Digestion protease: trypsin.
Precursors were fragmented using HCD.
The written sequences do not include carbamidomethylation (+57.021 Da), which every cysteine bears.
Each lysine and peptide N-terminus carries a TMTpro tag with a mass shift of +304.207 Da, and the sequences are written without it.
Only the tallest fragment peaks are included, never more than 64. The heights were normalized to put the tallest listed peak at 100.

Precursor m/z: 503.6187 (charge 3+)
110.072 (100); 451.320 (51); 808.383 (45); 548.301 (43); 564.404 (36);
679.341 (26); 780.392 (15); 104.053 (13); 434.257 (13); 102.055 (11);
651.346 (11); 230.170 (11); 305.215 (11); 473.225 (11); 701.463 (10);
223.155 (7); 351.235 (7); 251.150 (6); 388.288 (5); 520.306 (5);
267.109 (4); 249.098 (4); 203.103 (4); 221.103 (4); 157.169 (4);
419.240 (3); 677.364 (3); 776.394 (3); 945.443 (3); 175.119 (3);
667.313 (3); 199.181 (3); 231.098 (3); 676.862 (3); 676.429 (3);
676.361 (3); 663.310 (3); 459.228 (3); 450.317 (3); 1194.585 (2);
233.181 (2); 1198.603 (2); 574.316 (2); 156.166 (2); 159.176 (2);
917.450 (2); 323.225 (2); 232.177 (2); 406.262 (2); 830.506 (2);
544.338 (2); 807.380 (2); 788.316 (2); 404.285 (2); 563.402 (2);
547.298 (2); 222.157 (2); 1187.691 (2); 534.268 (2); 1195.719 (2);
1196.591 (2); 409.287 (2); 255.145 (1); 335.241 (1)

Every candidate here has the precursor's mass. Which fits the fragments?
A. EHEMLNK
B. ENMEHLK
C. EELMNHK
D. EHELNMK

B. The b and y ion matches total 2 for A, 11 for B, 2 for C and 2 for D.

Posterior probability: 0.99
Assignments:
  110.072 Imm-H
  451.320 y1
  808.383 b4
  548.301 b2
  564.404 y2
  679.341 b3
  780.392 a4
  104.053 Imm-M
  434.257 b1
  102.055 Imm-E
  651.346 a3
  305.215 cleaved tag
  473.225 b5 2+
  701.463 y3
  223.155 int. HL-CO
  351.235 y3 2+
  251.150 int. HL
  520.306 a2
  267.109 int. EH
  249.098 int. EH-H2O
  945.443 b5
  917.450 a5
  406.262 a1
  830.506 y4